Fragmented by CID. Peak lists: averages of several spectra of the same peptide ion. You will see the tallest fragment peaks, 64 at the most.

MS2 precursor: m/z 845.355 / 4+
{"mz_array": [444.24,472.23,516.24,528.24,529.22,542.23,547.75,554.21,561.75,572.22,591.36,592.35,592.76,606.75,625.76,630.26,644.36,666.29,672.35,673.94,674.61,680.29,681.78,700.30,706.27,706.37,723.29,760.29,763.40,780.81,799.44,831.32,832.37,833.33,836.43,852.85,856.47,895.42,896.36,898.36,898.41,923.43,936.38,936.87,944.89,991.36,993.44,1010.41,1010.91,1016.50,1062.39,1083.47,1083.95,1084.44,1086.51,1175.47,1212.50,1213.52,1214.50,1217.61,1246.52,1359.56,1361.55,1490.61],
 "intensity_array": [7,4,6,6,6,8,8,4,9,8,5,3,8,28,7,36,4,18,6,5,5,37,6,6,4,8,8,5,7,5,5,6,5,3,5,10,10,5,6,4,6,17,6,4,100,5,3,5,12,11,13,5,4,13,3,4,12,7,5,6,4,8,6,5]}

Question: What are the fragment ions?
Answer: 529.22 = y4, 542.23 = b10^2, 591.36 = b6, 592.35 = b6 M+1, 606.75 = b11^2, 630.26 = y19^3, 673.94 = y20^3, 680.29 = b12^2, 706.37 = b7, 723.29 = y14^2, 760.29 = y6, 763.40 = b8, 780.81 = y15^2, 831.32 = y7, 852.85 = y17^2, 895.42 = a9, 896.36 = y18^2, 923.43 = b9, 936.38 = y19-NH3^2, 936.87 = y19-NH3^2 M+1, 944.89 = y19^2, 991.36 = y8, 1010.41 = y20^2, 1010.91 = y20^2 M+1, 1062.39 = y9, 1083.47 = b10, 1083.95 = y21^2, 1175.47 = y10, 1212.50 = b11, 1213.52 = b11 M+1, 1214.50 = b11 M+2, 1246.52 = y11, 1359.56 = b12, 1490.61 = b13

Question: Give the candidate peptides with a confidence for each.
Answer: {"LGAHVLDGC[+57.0215]C[+57.0215]EFMPSGSDGAAALAC[+57.0215]AAC[+57.0215]GC[+57.0215]HR": 0.99}

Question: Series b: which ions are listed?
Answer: b6, b7, b8, b9, b10, b11, b12 and b13.